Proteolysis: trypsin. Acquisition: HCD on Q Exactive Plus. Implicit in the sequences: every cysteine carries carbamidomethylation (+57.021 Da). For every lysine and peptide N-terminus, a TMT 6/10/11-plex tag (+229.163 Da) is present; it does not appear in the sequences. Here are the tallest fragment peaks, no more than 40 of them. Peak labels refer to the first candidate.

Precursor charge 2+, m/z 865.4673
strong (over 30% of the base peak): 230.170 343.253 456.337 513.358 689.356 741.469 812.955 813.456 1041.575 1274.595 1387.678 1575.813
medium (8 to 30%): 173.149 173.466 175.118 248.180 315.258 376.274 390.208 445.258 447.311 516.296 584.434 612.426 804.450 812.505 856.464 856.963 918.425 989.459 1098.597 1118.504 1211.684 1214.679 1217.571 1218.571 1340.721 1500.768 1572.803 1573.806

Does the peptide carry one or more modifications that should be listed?
No reportable modification.

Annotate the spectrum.
175.118 y(1)
230.170 intact tag
315.258 a(1)
343.253 b(1)
390.208 y(3)
456.337 b(2)
513.358 b(3)
584.434 a(4)
612.426 b(4)
689.356 y(6)
741.469 b(5)
812.505 b(6)
856.464 prec-18^2
918.425 y(9)
989.459 y(10)
1041.575 b(9)
1098.597 b(10)
1118.504 y(11)
1211.684 b(11)
1217.571 y(12)
1218.571 y(12) iso1
1274.595 y(13)
1340.721 b(12)
1387.678 y(14)

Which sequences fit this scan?
- LLGVEAGGDGIETNR 99%

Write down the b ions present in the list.
b1, b2, b3, b4, b5, b6, b9, b10, b11 and b12.

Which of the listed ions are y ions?
y1, y3, y6, y9, y10, y11, y12, y13 and y14.

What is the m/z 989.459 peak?
Ion y(10) is the peak at m/z 989.459: the last 10 residues (AGGDGIETNR), charge 1+.

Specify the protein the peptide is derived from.
Tryptophan synthase (CTHT_0000630, G0RYU7, Chaetomium thermophilum), residues 553 to 567.